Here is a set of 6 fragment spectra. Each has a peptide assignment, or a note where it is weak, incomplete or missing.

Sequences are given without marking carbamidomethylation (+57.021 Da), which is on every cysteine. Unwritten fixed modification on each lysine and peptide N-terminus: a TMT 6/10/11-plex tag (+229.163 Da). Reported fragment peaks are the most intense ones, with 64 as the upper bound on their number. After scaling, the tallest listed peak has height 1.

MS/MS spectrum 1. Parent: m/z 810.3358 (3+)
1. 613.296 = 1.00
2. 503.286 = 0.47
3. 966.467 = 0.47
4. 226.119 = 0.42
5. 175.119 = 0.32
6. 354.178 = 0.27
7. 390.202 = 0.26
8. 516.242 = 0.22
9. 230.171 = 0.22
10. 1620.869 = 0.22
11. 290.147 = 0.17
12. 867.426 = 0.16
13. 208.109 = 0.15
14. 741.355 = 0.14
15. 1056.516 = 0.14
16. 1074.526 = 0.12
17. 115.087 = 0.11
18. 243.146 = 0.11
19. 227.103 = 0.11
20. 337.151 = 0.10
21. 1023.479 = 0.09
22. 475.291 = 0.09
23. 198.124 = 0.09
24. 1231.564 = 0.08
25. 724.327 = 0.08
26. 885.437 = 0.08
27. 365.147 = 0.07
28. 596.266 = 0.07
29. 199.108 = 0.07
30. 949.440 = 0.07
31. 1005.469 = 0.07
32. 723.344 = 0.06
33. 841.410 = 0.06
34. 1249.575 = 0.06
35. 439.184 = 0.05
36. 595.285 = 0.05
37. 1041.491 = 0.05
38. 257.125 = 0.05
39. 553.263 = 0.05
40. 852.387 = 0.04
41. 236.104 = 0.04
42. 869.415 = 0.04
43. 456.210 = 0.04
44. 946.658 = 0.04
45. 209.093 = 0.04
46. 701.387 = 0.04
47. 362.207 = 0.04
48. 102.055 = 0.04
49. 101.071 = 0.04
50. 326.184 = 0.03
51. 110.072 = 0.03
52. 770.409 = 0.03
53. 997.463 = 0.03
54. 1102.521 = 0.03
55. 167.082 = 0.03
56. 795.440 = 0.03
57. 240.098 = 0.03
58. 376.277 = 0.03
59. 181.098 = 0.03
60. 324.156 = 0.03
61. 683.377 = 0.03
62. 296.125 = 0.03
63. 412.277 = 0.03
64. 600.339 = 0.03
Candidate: CLPTS(ph)DSS(ph)PEPQQPPEDR
Assignment confidence: 0.60
Alternatives: CLPTSDS(ph)S(ph)PEPQQPPEDR [0.20]; CLPTS(ph)DS(ph)SPEPQQPPEDR [0.15]
Interpreted peaks under the best match:
175.119 y1
290.147 y2
516.242 y4
613.296 y5
741.355 y6
869.415 y7
966.467 y8
390.202 b1
503.286 b2
600.339 b3
701.387 b4
595.285 y5-18
596.266 y5-17
723.344 y6-18
724.327 y6-17
852.387 y7-17
949.440 y8-17
683.377 b4-18
770.409 b5-98
885.437 b6-98
362.207 a1
475.291 a2
181.098 int(PT-18)
198.124 int(PQ-28)
199.108 int(PT)
209.093 int(PE-18)
226.119 int(PQ)
227.103 int(PE)
257.125 int(QQ)
324.156 int(PEP)
354.178 int(PQQ)
439.184 int(PPED)
101.071 imm. Q
102.055 imm. E
230.171 whole tag

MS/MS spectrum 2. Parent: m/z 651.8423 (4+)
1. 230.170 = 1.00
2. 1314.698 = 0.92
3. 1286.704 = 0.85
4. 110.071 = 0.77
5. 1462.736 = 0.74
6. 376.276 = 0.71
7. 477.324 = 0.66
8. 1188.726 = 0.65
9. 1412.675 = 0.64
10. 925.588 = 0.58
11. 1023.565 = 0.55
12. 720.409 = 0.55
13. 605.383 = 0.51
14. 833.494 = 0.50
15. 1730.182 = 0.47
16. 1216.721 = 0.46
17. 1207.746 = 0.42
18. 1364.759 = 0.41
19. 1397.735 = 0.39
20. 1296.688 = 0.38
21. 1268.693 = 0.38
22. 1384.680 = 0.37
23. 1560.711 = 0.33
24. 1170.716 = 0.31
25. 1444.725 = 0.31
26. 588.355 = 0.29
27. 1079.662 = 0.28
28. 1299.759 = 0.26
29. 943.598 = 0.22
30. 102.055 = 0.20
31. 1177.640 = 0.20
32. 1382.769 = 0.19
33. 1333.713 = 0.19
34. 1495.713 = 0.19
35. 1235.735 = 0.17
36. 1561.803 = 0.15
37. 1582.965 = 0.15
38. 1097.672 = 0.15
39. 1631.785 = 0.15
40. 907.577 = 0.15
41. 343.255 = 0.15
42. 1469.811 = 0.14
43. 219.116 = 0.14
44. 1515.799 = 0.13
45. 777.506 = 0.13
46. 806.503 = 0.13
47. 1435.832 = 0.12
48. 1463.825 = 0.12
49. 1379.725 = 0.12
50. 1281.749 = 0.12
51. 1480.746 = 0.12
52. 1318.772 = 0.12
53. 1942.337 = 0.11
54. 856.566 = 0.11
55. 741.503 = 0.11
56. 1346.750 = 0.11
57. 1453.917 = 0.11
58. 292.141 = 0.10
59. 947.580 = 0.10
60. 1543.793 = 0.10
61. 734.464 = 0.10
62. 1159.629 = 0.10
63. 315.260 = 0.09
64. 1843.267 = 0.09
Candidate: IS(ph)SKS(ph)PGHM(ox)VILDQTK
Assignment confidence: 0.55
Alternatives: ISS(ph)KS(ph)PGHM(ox)VILDQTK [0.40]
Interpreted peaks under the best match:
376.276 y1
477.324 y2
605.383 y3
720.409 y4
833.494 y5
343.255 b1
1412.675 b8
588.355 y3-17
856.566 b4-98
1023.565 b5-98
1177.640 b7-98
1314.698 b8-98
1495.713 b9-64
315.260 a1
1384.680 a8
292.141 int(PGH)
110.071 imm. H
230.170 whole tag

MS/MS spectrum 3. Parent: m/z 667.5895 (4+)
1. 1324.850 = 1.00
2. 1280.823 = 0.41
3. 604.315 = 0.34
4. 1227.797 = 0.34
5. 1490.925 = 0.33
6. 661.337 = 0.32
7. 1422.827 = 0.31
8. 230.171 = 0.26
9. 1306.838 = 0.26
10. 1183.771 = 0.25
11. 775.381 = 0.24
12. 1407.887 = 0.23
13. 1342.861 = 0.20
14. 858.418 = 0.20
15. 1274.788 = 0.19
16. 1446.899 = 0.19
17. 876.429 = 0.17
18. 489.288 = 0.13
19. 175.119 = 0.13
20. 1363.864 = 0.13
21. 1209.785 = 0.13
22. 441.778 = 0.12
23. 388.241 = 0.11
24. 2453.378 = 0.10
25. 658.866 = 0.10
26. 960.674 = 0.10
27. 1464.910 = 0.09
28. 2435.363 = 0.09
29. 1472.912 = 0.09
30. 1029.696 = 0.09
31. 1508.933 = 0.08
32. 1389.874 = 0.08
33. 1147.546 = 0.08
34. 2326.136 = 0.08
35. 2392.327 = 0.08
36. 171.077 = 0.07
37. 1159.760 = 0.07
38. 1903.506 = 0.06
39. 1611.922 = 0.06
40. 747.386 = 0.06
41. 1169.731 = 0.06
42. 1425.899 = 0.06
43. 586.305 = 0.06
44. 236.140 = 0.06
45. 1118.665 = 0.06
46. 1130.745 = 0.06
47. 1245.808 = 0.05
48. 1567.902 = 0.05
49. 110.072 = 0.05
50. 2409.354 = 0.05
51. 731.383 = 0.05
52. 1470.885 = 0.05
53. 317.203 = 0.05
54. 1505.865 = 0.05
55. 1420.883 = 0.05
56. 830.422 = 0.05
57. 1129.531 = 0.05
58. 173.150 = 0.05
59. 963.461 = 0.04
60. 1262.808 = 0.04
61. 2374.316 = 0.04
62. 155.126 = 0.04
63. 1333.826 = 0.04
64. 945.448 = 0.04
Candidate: SATDGNTSTT(ph)PPTS(ph)AKKR
Assignment confidence: 0.75
Alternatives: SATDGNTST(ph)TPPTS(ph)AKKR [0.15]; SATDGNTSTT(ph)PPT(ph)SAKKR [0.05]
Interpreted peaks under the best match:
175.119 y1
960.674 y4
1422.827 y8
317.203 b1
388.241 b2
489.288 b3
604.315 b4
661.337 b5
775.381 b6
876.429 b7
963.461 b8
1029.696 y5-98
1130.745 y6-98
1227.797 y7-98
1324.850 y8-98
1505.865 y9-98
586.305 b4-18
858.418 b7-18
945.448 b8-18
1147.546 b10-98
747.386 a6
230.171 whole tag

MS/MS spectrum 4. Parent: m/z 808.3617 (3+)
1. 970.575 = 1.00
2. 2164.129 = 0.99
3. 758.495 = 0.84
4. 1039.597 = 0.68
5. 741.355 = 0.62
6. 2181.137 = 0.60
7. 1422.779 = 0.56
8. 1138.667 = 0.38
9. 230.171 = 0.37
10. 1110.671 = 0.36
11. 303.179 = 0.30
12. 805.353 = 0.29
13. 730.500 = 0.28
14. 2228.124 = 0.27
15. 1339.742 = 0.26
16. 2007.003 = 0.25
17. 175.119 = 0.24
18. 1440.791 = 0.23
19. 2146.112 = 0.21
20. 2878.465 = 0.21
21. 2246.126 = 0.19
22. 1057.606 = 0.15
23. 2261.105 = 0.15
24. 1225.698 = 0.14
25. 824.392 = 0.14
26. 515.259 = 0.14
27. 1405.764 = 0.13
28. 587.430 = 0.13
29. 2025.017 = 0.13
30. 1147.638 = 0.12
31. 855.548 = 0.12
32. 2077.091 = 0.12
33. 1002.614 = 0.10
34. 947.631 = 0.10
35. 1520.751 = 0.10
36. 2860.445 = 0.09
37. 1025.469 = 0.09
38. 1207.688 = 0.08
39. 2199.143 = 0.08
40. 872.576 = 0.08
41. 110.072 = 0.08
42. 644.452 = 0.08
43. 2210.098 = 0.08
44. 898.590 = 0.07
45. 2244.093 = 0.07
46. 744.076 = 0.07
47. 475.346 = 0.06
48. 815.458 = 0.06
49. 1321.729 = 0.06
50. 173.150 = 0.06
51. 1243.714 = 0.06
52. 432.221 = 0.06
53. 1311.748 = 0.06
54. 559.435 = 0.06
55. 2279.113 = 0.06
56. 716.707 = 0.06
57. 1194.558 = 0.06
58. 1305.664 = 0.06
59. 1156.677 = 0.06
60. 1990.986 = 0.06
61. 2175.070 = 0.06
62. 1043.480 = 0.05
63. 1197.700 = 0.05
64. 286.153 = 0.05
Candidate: KGNPDSVS(ph)NT(ph)PEM(ox)EQR
Assignment confidence: 0.99
Interpreted peaks:
175.119 y1
303.179 y2
432.221 y3
805.353 y6
587.430 b1
644.452 b2
758.495 b3
855.548 b4
970.575 b5
1057.606 b6
1156.677 b7
286.153 y2-17
515.259 y4-64
741.355 y6-64
1039.597 b6-18
1138.667 b7-18
1225.698 b8-98
1305.664 b8-18
1339.742 b9-98
1520.751 b10-98
559.435 a1
730.500 a3
230.171 whole tag

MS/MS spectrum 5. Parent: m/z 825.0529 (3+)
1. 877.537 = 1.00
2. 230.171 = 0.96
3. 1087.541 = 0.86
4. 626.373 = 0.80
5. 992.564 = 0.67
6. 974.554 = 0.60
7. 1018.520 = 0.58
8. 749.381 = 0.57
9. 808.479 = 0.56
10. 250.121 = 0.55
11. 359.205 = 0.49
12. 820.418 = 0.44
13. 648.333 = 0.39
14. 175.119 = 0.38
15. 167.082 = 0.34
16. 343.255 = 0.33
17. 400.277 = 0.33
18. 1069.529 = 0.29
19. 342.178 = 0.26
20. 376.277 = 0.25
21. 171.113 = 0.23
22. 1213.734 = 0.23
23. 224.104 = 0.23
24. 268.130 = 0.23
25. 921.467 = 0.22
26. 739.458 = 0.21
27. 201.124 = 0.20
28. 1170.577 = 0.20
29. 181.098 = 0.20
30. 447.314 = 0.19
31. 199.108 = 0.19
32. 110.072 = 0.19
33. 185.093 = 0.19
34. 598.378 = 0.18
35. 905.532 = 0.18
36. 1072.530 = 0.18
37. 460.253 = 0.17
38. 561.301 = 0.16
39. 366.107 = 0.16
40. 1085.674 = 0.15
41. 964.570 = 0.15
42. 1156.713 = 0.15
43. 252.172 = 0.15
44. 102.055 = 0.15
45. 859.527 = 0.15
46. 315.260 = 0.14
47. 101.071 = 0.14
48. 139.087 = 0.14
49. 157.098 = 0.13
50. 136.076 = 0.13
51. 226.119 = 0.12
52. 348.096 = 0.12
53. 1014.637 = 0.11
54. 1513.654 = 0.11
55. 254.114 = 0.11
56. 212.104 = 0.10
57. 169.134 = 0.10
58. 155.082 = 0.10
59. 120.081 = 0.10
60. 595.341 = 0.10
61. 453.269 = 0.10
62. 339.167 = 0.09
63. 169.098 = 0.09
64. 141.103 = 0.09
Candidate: LGPELS(ph)PSPTS(ph)PTATSTTPSR
Assignment confidence: 0.95
Interpreted peaks:
175.119 y1
359.205 y3
460.253 y4
561.301 y5
648.333 y6
749.381 y7
820.418 y8
921.467 y9
1018.520 y10
343.255 b1
400.277 b2
626.373 b4
739.458 b5
342.178 y3-17
1087.541 y11-98
808.479 b6-98
905.532 b7-98
992.564 b8-98
1072.530 b8-18
315.260 a1
598.378 a4
155.082 int(GP)
157.098 int(PS-28)
167.082 int(PS-18)
171.113 int(PT-28)
181.098 int(PT-18)
185.093 int(PS)
199.108 int(PT)
348.096 int(PTS(ph)-18)
366.107 int(PTS(ph))
102.055 imm. E
230.171 whole tag

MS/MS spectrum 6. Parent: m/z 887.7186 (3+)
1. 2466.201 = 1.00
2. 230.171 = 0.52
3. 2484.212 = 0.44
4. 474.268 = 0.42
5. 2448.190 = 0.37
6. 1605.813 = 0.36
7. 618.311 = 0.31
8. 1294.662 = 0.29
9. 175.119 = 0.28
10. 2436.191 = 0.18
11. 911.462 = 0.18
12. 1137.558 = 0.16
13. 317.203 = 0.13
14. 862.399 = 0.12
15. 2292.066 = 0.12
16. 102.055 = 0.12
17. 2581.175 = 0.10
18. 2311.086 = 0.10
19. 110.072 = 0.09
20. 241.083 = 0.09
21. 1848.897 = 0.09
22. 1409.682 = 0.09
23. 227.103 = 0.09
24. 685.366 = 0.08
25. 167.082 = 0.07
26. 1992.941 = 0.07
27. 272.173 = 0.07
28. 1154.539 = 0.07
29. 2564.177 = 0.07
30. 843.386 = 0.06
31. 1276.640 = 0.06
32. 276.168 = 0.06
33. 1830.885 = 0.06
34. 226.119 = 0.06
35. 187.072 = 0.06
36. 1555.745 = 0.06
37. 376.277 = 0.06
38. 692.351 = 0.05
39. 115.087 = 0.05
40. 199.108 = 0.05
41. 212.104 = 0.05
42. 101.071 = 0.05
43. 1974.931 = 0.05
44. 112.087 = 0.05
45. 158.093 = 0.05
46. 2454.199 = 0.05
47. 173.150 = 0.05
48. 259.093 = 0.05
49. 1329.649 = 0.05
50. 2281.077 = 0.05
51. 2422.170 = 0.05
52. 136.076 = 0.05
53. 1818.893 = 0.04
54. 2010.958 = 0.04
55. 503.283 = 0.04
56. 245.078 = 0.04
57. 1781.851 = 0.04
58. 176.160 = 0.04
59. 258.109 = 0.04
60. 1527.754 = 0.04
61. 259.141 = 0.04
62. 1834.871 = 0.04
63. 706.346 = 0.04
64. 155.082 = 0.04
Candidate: SWDS(ph)SSPVDRPEPEAAS(ph)PTTR
Assignment confidence: 0.45
Alternatives: SWDSSS(ph)PVDRPEPEAAS(ph)PTTR [0.30]; SWDSS(ph)SPVDRPEPEAAS(ph)PTTR [0.15]
Interpreted peaks under the best match:
175.119 y1
276.168 y2
474.268 y4
317.203 b1
503.283 b2
618.311 b3
158.093 y1-17
259.141 y2-17
685.366 y7-98
911.462 y9-98
1137.558 y11-98
843.386 y15-17(2+)
102.055 imm. E
112.087 imm. R-17
230.171 whole tag

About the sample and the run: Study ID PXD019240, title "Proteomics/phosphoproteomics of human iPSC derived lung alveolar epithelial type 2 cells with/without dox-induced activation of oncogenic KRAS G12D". The origin of the sample is Homo sapiens. The protease used was trypsin. Acquired on Q Exactive HF-X. Processing: isotope clusters collapsed and converted to charge 1; other peaks left as measured.